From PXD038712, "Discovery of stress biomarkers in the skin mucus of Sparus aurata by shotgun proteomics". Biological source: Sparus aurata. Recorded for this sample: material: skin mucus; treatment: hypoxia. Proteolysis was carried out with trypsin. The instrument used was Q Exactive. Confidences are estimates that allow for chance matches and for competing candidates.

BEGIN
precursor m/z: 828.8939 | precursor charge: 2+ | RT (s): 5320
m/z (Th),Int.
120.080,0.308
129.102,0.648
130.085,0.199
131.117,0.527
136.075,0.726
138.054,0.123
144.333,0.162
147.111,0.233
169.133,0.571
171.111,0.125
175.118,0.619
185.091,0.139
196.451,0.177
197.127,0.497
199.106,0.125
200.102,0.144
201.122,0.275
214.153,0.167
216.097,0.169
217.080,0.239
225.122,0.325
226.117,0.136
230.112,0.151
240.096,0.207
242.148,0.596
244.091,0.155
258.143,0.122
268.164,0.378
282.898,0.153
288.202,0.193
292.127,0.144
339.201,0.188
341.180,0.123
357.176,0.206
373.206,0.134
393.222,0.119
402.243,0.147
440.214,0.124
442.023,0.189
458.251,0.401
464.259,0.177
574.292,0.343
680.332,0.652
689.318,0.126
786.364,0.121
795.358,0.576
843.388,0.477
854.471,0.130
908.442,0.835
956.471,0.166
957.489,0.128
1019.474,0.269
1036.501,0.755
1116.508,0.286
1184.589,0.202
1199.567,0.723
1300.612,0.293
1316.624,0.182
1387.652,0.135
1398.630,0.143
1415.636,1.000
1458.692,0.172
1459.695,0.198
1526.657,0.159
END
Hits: {"LQDTYQLDSEAFAR": "secure"}
Precursor error: -3.5 ppm
Intensity explained: 50%
Cleavages seen: 10 of 13
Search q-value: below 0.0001
Taxon: Sparus aurata
Precursor neutral mass: 1655.773 Da
Residues whose order the peaks leave open: L1-Q2, S9-E10, F12-A13
Ion assignments: 1415.64 is y12, 908.44 is y8, 1036.50 is y9, 136.08 is imm. Y, 1199.57 is y10, 680.33 is y6, 175.12 is y1, 242.15 is b2, 795.36 is y7, 225.12 is b2-NH3, 120.08 is imm. F, 1300.61 is y11, 1019.47 is y9-NH3, 217.08 is int(DT), 357.18 is b3, 464.26 is y4, 216.10 is int(QD-CO), 214.15 is a2, 1526.66 is y13-NH3, 244.09 is int(QD), 292.13 is int(YQ), 440.21 is b4-H2O, 393.22 is y3